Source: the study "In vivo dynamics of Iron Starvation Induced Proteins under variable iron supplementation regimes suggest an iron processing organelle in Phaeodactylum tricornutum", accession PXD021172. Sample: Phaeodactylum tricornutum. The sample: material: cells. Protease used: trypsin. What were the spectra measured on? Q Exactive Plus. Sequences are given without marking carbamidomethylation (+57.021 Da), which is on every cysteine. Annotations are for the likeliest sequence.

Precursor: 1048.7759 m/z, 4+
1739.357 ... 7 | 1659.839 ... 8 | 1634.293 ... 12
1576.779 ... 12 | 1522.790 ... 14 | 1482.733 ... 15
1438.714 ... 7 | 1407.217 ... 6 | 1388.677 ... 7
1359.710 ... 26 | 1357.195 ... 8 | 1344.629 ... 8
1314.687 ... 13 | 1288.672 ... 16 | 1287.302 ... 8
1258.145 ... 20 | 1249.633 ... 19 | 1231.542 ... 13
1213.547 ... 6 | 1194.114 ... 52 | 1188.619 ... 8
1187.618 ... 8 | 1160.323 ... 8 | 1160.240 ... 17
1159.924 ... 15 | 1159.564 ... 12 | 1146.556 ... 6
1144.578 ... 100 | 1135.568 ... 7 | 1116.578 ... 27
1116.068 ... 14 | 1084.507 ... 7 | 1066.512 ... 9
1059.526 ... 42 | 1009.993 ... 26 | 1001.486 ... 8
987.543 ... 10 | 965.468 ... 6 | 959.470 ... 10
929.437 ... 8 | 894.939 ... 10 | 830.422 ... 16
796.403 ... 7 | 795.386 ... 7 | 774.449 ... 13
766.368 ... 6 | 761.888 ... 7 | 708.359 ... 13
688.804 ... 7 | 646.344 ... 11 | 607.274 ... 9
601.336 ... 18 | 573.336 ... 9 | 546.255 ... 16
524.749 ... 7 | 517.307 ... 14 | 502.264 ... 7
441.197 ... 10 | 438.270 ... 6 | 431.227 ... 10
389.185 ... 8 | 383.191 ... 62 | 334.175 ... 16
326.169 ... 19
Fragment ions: {"517.307": "y4+", "646.344": "y5+", "774.449": "y6+", "987.543": "y8+", "1116.578": "y9+", "1187.618": "y10+", "1288.672": "y11+", "1359.710": "y12+", "1522.790": "y13+", "761.888": "y13++", "1659.839": "y14+", "830.422": "y14++", "894.939": "y15++", "959.470": "y16++", "1009.993": "y17++", "1059.526": "y18++", "1116.068": "y19++", "1144.578": "y20++", "1194.114": "y21++", "796.403": "y21+++", "1258.145": "y22++", "1314.687": "y23++", "1438.714": "y25++", "1159.564": "y31+++", "334.175": "b3+", "431.227": "b4+", "502.264": "b5+", "601.336": "b6+", "1001.486": "y17-NH3++", "1135.568": "y20-H2O++", "1249.633": "y22-NH3++", "573.336": "a6+", "326.169": "int(DPL)", "383.191": "int(PAVD)", "389.185": "int(M(ox)LQ)", "441.197": "int(DPLD)", "1188.619": "y10+ isotope"}
Potential peptides:
  GIYPAVDPLDSTSTM(ox)LQVGIVTEEHYATAENVKETLQR (prob. 99%)
Calculated mass: 4191.0682 Da
Precursor error: +1.5 ppm
Explained intensity: 73%
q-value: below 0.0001
Organism: Phaeodactylum tricornutum
Precursor neutral mass: 4191.074 Da